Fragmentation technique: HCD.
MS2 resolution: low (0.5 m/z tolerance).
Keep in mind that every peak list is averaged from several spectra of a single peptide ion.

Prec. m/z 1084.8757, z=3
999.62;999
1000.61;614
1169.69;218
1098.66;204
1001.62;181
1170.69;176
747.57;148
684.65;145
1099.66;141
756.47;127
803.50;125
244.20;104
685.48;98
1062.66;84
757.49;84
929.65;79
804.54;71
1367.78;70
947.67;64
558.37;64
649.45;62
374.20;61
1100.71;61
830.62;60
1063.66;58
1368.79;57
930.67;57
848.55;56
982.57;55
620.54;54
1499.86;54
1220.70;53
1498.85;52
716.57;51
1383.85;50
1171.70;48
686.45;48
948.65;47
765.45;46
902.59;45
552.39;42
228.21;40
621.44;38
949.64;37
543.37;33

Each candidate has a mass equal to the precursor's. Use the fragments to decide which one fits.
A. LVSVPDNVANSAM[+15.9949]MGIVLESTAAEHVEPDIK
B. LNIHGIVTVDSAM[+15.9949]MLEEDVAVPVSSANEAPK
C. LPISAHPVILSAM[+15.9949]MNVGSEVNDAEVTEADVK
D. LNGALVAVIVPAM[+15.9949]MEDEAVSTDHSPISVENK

Answer: B

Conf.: high
Lower-ranked matches: LNIHGIVTVDSAMM[+15.9949]LEEDVAVPVSSANEAPK (very low)
Explained peaks for the leading candidate: b2 = 228.21, y2 = 244.20, y5 = 558.37, a6 = 620.54, b13++ = 684.65, y7 = 716.57, b7 = 747.57, y8 = 803.50, y8 M+1 = 804.54, b8-H2O = 830.62, b8 = 848.55, y9 = 902.59, b9-H2O = 929.65, b9 = 947.67, b9 M+1 = 948.65, y10-NH3 = 982.57, y10 = 999.62, y10 M+1 = 1000.61, b10 = 1062.66, b10 M+1 = 1063.66, y11 = 1098.66, y11 M+1 = 1099.66, y12 = 1169.69, y12 M+1 = 1170.69, b12 = 1220.70, b13 = 1367.78, b13 M+1 = 1368.79, y14 = 1383.85, b14 = 1498.85, b14 M+1 = 1499.86